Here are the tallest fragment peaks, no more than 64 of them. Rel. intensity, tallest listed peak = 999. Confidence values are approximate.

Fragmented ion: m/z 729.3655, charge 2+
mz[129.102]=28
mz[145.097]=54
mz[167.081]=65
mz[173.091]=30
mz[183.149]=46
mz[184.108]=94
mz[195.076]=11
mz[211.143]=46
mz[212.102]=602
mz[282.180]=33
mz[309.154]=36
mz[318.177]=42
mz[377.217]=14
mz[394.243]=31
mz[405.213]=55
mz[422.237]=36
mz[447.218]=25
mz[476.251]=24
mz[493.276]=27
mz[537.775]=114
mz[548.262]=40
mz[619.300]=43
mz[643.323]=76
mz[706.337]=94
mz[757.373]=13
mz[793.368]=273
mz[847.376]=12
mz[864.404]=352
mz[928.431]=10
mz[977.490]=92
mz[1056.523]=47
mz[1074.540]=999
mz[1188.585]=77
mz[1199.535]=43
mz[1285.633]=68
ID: TAPNPLASSATEGNK
Probability: 0.99
Modified residues: none | Elemental formula: C60H100N18O24 | Theoretical neutral mass: 1456.7158 Da | Bond coverage: 11 of 14 | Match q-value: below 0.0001 | Protein match: SPIN90/Ldb17 leucine-rich domain-containing protein (SMACR_08308, A0A8S8ZR40) | Protein positions: 440-454 | Order not fixed by the main ion series: T1-A2, G13-K15
Identified fragments: y1-H2O 129.102 | a2 145.097 | b2 173.091 | internal PL-CO 183.149 | internal PN-CO 184.108 | internal PL 211.143 | internal PN 212.102 | internal PLA 282.180 | internal PNP 309.154 | y3 318.177 | internal PNPL 422.237 | y4 447.218 | internal PNPLA 493.276 | y11++ 537.775 | y5 548.262 | y6 619.300 | y13++ 643.323 | y7 706.337 | y8 793.368 | y9-NH3 847.376 | y9 864.404 | y10 977.490 | y11-H2O 1056.523 | y11 1074.540 | y12 1188.585 | y13 1285.633

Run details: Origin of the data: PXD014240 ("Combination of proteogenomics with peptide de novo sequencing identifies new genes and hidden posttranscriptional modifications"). The sample was taken from Sordaria macrospora. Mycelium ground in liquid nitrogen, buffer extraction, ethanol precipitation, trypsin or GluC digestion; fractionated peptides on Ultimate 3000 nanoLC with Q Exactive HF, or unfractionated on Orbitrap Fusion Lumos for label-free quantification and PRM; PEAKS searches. Sample details: strain: R19027 (wild type); genotype: wild type; genome: PRJNA391581; material: mycelium; time: 7 days; medium: BMM liquid medium; method: trypsin digestion, pH 8. The peptides result from digestion with trypsin.